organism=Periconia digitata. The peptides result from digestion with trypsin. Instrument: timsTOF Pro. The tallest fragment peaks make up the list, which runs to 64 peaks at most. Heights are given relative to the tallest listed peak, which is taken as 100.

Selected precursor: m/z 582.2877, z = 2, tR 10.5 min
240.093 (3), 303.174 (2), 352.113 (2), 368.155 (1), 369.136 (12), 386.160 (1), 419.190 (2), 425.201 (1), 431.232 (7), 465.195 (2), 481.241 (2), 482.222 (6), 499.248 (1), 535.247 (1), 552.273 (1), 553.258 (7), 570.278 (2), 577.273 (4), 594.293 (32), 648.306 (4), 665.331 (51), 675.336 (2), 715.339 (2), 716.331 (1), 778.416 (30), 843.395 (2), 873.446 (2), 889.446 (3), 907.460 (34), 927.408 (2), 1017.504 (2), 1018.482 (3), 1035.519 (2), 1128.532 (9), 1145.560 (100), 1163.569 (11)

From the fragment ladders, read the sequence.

The precursor at m/z 582.2877 with charge 2+ has a neutral mass of 1162.561 Da.

y ions read from the C-terminal end; the starting point is water plus a proton (19.018):
y2 303.174: +284.156 = a gap (could be Q + R, in either order)
y3 431.232: +128.058 = Q
y4 594.293: +163.061 = Y
y5 665.331: +71.038 = A
y6 778.416: +113.085 = L/I
y7 907.460: +129.044 = E
y8 1035.519: +128.059 = Q
Last y ion to MH+: 128.05 = Q

b ions: N-terminus first, starting mass one proton (1.007):
b ion 386.160: +385.153 = a gap, not read here
b ion 499.248: +113.088 = L/I
b ion 570.278: +71.030 = A

Putting the steps together: QQELAYQ(284.156 Da). This is not a full sequence. I and L are not distinguished.

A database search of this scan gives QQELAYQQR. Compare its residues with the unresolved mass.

284.156 = QR (calculated 284.160)
Whole peptide: calculated 1162.573 Da, measured 1162.561.

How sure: 99%
Interpreted peaks: b2-NH3 at 240.093, y2 at 303.174, b3-H2O at 368.155, b3-NH3 at 369.136, b3 at 386.160, y3 at 431.232, b4-H2O at 481.241, b4-NH3 at 482.222, b4 at 499.248, b5-H2O at 552.273, b5-NH3 at 553.258, b5 at 570.278, y4-NH3 at 577.273, y4 at 594.293, y5-NH3 at 648.306, y5 at 665.331, b6-H2O at 715.339, b6-NH3 at 716.331, y6 at 778.416, b7-H2O at 843.395, y7-H2O at 889.446, y7 at 907.460, y8-H2O at 1017.504, y8-NH3 at 1018.482, y8 at 1035.519, precursor at 1163.569